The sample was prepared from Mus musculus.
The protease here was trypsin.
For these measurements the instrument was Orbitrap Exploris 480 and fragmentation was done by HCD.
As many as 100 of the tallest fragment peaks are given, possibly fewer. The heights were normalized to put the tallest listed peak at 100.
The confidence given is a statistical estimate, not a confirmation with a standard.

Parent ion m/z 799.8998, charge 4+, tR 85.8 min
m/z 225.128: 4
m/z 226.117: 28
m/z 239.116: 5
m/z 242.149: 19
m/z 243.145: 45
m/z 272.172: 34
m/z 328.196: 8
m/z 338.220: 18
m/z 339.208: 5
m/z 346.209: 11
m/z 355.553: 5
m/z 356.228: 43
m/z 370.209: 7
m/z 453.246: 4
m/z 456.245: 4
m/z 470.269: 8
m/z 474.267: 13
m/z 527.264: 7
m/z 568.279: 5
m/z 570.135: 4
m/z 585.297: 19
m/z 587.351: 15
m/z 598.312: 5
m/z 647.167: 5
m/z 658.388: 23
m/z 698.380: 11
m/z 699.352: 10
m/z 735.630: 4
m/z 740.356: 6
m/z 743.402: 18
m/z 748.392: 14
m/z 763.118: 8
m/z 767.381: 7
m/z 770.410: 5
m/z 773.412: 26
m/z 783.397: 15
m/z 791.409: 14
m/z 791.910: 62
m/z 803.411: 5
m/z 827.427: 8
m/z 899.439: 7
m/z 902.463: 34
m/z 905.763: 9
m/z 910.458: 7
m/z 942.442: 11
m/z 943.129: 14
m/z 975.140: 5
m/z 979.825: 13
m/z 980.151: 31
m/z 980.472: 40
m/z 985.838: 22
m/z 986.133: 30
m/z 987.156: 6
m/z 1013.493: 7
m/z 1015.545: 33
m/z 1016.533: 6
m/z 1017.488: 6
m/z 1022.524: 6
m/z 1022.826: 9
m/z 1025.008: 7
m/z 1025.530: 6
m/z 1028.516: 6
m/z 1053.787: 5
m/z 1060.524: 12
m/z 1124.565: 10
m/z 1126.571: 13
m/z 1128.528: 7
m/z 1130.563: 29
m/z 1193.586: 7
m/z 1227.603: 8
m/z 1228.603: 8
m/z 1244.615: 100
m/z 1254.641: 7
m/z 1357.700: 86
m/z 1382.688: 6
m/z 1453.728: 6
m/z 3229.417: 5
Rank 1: IQQLEEAHQAETEALRHELAEATASQHR (90%)
Formula: C133H214N44O48
Theoretical neutral mass: 3195.5657 Da
Share of listed intensity explained: 12%
Bond coverage: 11 of 27
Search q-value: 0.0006
Protein: Nuclear mitotic apparatus protein 1 (Numa1, E9Q7G0)
Position in protein: 765-792
Taxon: Mus musculus
Observed mass: 3195.570 Da
Order not shown by the fragments: L4-E6, A7-H8, E11-A20, E21-A22, S25-R28
Peak identities: b2-NH3 at 225.128, b2 at 242.149, b3 at 370.209, y4 at 527.264, y5 at 598.312, y6 at 699.352, y8 at 899.439, y25^3+ at 943.129, y18^2+ at 1025.008, y27^3+ at 1028.516, y19^2+ at 1060.524, y20^2+ at 1124.565, b10-H2O at 1130.563, y22^2+ at 1228.603
Further peaks fit a co-eluting peptide: NKLNDLEDALQQAK, charge 2, m/z 800.42; its peaks: b2 at 243.145, y3 at 346.209, b3 at 356.228, b4 at 470.269, y4 at 474.267, b5 at 585.297, y5 at 587.351, y6 at 658.388, b6 at 698.380, y7 at 773.412, b7 at 827.427, y8 at 902.463, b9 at 1013.493, y9 at 1015.545, b10 at 1126.571, y11 at 1244.615, y12 at 1357.700, b12 at 1382.688, b13 at 1453.728